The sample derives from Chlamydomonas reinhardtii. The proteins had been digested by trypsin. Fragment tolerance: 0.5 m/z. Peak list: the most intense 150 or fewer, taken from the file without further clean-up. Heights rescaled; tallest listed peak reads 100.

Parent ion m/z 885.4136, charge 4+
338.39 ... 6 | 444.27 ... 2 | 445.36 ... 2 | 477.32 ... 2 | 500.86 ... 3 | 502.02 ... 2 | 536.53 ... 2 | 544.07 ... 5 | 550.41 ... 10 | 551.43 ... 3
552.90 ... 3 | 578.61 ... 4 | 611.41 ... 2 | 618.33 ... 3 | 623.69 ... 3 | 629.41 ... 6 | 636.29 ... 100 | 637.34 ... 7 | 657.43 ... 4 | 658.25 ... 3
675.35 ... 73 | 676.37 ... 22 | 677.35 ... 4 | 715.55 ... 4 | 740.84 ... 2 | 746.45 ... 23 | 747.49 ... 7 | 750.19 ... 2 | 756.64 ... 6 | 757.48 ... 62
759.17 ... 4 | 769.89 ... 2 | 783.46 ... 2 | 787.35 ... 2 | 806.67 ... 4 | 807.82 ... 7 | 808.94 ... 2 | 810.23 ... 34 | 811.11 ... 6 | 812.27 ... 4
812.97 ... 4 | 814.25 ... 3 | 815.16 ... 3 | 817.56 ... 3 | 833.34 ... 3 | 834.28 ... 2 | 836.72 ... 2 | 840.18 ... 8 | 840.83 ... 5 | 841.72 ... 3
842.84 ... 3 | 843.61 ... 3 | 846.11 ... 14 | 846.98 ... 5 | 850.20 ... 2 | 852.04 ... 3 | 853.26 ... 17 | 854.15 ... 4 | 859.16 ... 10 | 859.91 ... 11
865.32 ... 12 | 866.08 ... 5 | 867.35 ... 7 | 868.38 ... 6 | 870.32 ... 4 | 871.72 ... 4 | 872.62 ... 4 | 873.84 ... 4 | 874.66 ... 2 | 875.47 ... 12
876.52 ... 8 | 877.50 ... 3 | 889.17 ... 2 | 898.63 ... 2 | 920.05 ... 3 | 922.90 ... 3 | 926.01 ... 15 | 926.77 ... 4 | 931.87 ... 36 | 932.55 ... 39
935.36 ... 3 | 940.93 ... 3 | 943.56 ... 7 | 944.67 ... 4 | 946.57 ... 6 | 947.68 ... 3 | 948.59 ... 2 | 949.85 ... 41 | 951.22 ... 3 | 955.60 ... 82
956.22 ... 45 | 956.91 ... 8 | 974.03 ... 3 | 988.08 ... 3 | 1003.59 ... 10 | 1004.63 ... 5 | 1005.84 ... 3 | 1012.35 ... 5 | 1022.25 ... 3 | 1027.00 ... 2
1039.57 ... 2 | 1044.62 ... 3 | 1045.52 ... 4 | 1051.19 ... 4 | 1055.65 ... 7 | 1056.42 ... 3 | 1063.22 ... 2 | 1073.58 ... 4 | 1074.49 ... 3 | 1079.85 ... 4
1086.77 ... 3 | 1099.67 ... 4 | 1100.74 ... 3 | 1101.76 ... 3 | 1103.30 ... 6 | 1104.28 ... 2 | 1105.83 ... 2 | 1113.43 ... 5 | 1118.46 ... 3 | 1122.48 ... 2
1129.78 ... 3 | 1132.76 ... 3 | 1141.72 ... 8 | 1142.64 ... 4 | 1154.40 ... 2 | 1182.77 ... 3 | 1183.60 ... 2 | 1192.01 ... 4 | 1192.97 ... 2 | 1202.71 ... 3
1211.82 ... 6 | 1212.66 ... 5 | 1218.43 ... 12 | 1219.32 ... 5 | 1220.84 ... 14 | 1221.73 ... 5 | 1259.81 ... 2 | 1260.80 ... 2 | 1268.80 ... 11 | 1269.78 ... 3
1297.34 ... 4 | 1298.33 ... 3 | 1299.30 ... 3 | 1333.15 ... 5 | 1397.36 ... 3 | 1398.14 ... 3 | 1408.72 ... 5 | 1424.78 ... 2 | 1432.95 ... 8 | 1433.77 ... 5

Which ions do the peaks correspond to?
m/z 477.32: y5
m/z 675.35: y7
m/z 746.45: y8
m/z 875.47: y9
m/z 946.57: y10
m/z 1003.59: y11
m/z 1220.84: y27^2
m/z 932.55: y31^3
m/z 943.56: b10
m/z 1099.67: b12
m/z 550.41: b12^2
m/z 956.91: b21^2
m/z 1218.43: b27^2
m/z 1268.80: b28^2
m/z 846.11: b28^3
m/z 865.32: b29^3
m/z 931.87: b31^3
m/z 955.60: b32^3
m/z 676.37: y7 13C
m/z 747.49: y8 13C
m/z 876.52: y9 13C
m/z 944.67: b10 13C
m/z 947.68: y10 13C
m/z 1004.63: y11 13C
m/z 1100.74: b12 13C

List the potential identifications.
SSMRPGAGQAGVGTGDSPAQVGHNSGATGAEAPTSSAGR (very strong)